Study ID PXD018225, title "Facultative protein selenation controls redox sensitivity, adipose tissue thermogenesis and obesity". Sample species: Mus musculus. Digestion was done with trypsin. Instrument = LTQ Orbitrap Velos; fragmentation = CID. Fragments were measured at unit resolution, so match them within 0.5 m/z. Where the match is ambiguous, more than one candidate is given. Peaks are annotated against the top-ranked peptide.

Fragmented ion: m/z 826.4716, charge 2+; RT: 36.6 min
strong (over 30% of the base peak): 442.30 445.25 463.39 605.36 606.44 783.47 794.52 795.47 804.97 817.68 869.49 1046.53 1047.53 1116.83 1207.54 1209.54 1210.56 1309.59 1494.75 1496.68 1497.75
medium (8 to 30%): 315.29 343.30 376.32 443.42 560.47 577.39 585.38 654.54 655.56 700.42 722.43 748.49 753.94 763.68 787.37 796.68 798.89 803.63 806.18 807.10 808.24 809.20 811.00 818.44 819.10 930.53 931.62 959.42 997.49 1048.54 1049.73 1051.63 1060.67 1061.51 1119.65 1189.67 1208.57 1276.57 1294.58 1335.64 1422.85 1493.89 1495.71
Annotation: 376.32 [y1 +K[TMT6plex]], 463.39 [y2 +S], 722.43 [y4 +MQ], 869.49 [y5 +F], 997.49 [y6 +Q], 1207.54 [y8 +PL], 1335.64 [y9 +Q], 445.25 [b2 +[TMT6plex]-SQ], 783.47 [b5 +PLQ], 930.53 [b6 +F], 1189.67 [b8 +MQ], 1276.57 [b9 +S], 817.68 [prec-H2O++], 931.62 [b6 isotope], 1208.57 [y8 isotope]
Sequence: [TMT6plex]-SQPLQFMQSK[TMT6plex]
Conf.: 0.99
Next best: -
Formula: C68[13C]8H124N16[15N]2O20S | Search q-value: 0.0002 | Source protein: E3 ubiquitin-protein ligase RNF213 (Rnf213, E9Q555) | Residues: 711-720